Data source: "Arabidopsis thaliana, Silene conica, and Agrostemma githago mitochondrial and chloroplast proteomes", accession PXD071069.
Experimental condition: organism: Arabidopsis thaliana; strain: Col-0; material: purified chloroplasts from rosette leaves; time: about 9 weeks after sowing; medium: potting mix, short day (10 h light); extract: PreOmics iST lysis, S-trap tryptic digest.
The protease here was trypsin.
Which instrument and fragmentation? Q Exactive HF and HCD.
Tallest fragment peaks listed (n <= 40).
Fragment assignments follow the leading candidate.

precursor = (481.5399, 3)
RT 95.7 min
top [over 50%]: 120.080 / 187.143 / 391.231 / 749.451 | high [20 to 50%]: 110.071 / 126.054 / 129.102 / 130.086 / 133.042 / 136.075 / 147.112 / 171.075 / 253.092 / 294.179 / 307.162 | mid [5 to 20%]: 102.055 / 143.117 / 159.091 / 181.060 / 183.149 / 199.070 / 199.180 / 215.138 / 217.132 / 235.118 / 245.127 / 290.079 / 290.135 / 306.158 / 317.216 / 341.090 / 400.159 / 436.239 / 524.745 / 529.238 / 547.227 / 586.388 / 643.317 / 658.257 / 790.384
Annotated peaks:
ion	m/z
y1 +K	147.112
y2 +F	294.179
y3 +P	391.231
y5 +HD	643.317
y6 +F	790.384
y1-H2O	129.102
y1-NH3	130.086
y8-H2O^2	524.745
b2-H2O	199.070
a1	102.055
internal FHD	400.159
internal FFHD	547.227
imm(H)	110.071
imm(F)	120.080
imm(C(cam))	133.042
Leading candidate: ESC(+57.02)EFFHDPFK (99%)
Molecular formula: C66H87N15O20S
Calculated monoisotopic mass: 1441.5973 Da
Error: +0.4 ppm
Intensity explained: 45%
Backbone bonds with an ion: 5 of 10
Observed mass: 1441.598 Da